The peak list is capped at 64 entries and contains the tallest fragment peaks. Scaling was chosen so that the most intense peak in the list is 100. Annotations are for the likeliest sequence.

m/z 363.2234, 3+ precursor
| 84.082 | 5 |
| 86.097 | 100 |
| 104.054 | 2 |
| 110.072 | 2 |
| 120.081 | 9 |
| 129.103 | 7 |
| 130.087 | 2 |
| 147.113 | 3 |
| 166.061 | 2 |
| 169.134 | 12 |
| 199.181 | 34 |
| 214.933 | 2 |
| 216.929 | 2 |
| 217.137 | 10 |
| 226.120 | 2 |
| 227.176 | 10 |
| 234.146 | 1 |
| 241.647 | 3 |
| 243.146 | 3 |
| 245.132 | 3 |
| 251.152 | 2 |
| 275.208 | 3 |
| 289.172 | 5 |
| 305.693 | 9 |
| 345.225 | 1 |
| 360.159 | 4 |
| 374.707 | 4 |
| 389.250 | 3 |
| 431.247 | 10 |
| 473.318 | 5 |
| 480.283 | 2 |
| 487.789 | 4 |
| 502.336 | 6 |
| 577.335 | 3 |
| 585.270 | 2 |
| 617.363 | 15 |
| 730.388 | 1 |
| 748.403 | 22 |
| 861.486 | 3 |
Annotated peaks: 147.11 (y1 +K), 275.21 (y2 +K), 389.25 (y3 +N), 502.34 (y4 +L), 617.36 (y5 +D), 748.40 (y6 +M), 374.71 (y6²⁺), 861.49 (y7 +L), 431.25 (y7²⁺), 487.79 (y8²⁺ +L), 227.18 (b2 +IL), 129.10 (y1-H2O), 130.09 (y1-NH3), 730.39 (y6-H2O), 199.18 (a2), 217.14 (LM-CO internal), 243.15 (NK internal), 245.13 (LM internal), 360.16 (LMD internal), 84.08 (imm K-NH3), 86.10 (imm L/I), 104.05 (imm M)
Sequence: ILLMDLNKK, probability 99%
Mods: none
Elemental formula: C49H90N12O13S
Calculated monoisotopic mass: 1086.6471 Da
Precursor error: +1.2 ppm
Share of listed intensity explained: 80%
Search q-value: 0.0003
From protein: Serum paraoxonase/arylesterase 1 (Pon1, P52430)
Position in protein: 85-93
Protein's organism: Mus musculus
Measured neutral mass: 1086.648 Da

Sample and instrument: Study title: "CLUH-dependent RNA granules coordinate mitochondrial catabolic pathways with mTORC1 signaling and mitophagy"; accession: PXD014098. The sample under study is from Mus musculus. The sample: material: primary hepatocytes; genotype: liver-specific Cluh knockout. Cleavage enzyme: trypsin. MS/MS on Q Exactive, fragmentation by HCD.